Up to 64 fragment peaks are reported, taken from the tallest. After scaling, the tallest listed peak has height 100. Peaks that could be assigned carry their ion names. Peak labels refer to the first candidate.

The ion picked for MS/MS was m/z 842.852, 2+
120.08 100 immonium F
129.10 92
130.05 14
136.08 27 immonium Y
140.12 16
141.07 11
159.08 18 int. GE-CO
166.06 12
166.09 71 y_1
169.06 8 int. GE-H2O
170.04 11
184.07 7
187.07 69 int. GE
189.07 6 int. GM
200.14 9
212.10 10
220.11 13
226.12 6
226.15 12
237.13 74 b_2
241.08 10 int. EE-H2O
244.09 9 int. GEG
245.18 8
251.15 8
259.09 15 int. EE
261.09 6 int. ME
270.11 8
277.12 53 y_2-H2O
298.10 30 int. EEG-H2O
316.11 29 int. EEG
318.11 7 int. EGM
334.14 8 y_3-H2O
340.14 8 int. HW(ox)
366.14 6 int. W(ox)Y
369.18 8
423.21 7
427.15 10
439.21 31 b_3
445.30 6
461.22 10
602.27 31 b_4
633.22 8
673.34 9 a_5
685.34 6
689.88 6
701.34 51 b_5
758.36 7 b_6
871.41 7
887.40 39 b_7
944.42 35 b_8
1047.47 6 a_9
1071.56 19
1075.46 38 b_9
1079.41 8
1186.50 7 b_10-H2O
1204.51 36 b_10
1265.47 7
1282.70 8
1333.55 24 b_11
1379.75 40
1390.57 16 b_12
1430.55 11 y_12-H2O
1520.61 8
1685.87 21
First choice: VHW(ox)YVGEGMEEGEF
Probability correct: 99%
Modified residues: oxidation on W3
Monoisotopic mass: 1683.6875 Da
Share of listed intensity explained: 68%
Neutral mass: 1683.689 Da
Order taken from the database: V1-H2

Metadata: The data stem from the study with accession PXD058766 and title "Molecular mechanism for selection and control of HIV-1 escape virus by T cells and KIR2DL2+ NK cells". Species listed for the study: Homo sapiens and Human immunodeficiency virus 1. The sample: strain: CD4.221-C*12:02; material: B lymphoblastoid cells; treatment: HIV-1 NL4-3 PolV472A infection; genotype: virus Pol V472A mutant; time: 3 days post infection; extract: HLA class I peptides (W6/32 immunoprecipitation); fraction: even fraction pool. The workflow contained no protease digestion step. The mass spectrometer used for acquisition was Q Exactive HF.